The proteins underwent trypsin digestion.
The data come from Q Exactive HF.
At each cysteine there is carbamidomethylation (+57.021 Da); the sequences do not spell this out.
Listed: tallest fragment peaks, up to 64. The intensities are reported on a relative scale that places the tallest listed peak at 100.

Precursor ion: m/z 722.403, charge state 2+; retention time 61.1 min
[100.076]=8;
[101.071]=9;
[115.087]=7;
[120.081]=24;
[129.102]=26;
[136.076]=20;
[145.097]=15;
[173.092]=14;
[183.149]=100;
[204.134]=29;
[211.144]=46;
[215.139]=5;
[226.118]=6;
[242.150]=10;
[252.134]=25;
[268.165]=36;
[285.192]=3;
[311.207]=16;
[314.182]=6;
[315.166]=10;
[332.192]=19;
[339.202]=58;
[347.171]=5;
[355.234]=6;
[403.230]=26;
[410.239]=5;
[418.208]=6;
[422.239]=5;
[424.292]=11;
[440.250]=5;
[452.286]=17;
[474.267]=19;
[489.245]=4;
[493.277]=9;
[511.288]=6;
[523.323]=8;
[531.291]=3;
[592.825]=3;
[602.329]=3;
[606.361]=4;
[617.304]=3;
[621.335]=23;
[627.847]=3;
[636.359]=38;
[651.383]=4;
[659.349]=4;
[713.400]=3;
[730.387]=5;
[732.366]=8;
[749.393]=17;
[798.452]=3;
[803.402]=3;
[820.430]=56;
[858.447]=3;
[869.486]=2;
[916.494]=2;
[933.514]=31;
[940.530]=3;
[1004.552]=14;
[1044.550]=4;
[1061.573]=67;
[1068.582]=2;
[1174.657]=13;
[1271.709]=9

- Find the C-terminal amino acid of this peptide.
  Lysine (K)

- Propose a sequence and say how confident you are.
  ATPLGAIAQFAAQGK
P(correct): 0.99

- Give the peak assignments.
  imm. Q 101.071; imm. F 120.081; y1-H2O 129.102; a2 145.097; b2 173.092; int(PL-CO) 183.149; y2 204.134; int(PL) 211.144; a3 242.150; b3-H2O 252.134; int(PLG) 268.165; y3-H2O 314.182; y3-NH3 315.166; y3 332.192; int(PLGA) 339.202; int(AQF) 347.171; int(LGAI) 355.234; y4 403.230; int(AQFA) 418.208; b5-H2O 422.239; b5 440.250; int(PLGAI) 452.286; y5 474.267; b6-H2O 493.277; b6 511.288; int(PLGAIA) 523.323; y11++ 531.291; b7-H2O 606.361; y6 621.335; y13-NH3++ 627.847; y13++ 636.359; precursor-H2O++ 713.400; y7-NH3 732.366; y7 749.393; y8-NH3 803.402; y8 820.430; y9-NH3 916.494; y9 933.514; y10 1004.552; y11-NH3 1044.550; y11 1061.573; y12 1174.657; y13 1271.709

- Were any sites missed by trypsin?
  None present.

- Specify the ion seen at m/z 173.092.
  The ion at m/z 173.092 is b2, corresponding to the first 2 residues (AT), charge 1+.

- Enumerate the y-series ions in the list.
  y2, y3, y4, y5, y6, y7, y8, y9, y10, y11, y12 and y13.